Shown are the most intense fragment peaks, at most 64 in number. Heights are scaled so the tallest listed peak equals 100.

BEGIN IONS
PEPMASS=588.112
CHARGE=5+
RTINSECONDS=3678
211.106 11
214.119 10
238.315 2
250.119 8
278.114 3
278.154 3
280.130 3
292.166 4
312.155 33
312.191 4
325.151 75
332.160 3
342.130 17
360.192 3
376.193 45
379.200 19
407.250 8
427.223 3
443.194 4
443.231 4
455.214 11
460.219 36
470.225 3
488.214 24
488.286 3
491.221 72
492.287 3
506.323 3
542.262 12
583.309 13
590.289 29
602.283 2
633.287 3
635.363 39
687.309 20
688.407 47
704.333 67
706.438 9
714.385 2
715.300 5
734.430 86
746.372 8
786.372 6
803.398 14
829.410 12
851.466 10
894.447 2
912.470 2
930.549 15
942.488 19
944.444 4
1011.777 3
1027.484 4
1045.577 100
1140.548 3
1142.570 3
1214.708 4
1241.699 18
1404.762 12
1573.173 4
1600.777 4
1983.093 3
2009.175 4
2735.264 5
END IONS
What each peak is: 376.193 is y3 +SNR; 491.221 is y4 +D; 590.289 is y5 +V; 704.333 is y6 +N; 803.398 is y7 +V; 407.250 is b3 +RLH; 506.323 is b4 +V; 635.363 is b5 +E; 734.430 is b6 +V; 930.549 is b8 +PV; 1045.577 is b9 +D; 1241.699 is b11 +PV; 1404.762 is b12 +Y; 687.309 is y6-NH3; 786.372 is y7-NH3; 706.438 is a6; 214.119 is VN internal; 292.166 is YK internal; 312.155 is PVD internal; 342.130 is PED internal; 360.192 is PVY internal; 455.214 is PEDL internal; 470.225 is KPED internal; 488.286 is PVYK internal; 602.283 is PEDLF internal; 714.385 is PVYKPE internal
Peptide: RLHVEVPVDPVYKPEDLFVNVDSNR
Probability correct: 99%
Modifications: none
Share of listed intensity explained: 62%
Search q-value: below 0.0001
Protein: Major egg antigen (A0A5K4F387)
Protein positions: 268-292
Organism: Schistosoma mansoni

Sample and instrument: Source organism: Schistosoma mansoni. Experimental condition: material: esophageal fragment; time: adult, 45 days after mouse infection. The protein sample was treated with trypsin for digestion.